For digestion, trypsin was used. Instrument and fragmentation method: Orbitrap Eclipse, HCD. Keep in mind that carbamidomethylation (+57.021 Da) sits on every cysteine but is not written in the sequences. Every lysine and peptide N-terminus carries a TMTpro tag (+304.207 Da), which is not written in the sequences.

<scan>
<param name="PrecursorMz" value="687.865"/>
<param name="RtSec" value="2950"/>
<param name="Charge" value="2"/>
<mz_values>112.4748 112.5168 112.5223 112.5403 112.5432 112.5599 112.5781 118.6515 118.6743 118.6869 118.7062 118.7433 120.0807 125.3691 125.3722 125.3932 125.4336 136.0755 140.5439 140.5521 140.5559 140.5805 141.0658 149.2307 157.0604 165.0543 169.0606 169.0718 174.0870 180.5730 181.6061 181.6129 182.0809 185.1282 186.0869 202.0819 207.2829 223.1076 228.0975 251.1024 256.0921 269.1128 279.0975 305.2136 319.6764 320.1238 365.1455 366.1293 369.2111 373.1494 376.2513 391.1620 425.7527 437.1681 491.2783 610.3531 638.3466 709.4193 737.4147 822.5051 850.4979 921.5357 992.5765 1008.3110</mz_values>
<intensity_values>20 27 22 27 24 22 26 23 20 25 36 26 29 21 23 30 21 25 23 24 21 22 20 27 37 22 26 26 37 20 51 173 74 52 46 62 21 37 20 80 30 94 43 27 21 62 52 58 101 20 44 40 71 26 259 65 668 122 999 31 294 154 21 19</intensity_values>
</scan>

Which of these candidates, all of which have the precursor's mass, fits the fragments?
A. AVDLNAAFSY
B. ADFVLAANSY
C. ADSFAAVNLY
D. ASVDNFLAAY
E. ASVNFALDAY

It is B, ADFVLAANSY. Matches among the b and y ions: 3 for A, 9 for B, 3 for C, 2 for D and 2 for E.

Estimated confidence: secure
Peak identities: 120.0807 imm(F); 136.0755 imm(Y); 174.0870 internal NS-CO; 182.0809 y1+; 185.1282 internal LA; 186.0869 internal AN; 202.0819 internal NS; 251.1024 y2-H2O+; 269.1128 y2+; 305.2136 intact tag; 365.1455 y3-H2O+; 366.1293 y3-NH3+; 376.2513 b1+; 437.1681 y4-NH3+; 491.2783 b2+; 610.3531 a3+; 638.3466 b3+; 709.4193 a4+; 737.4147 b4+; 822.5051 a5+; 850.4979 b5+; 921.5357 b6+; 992.5765 b7+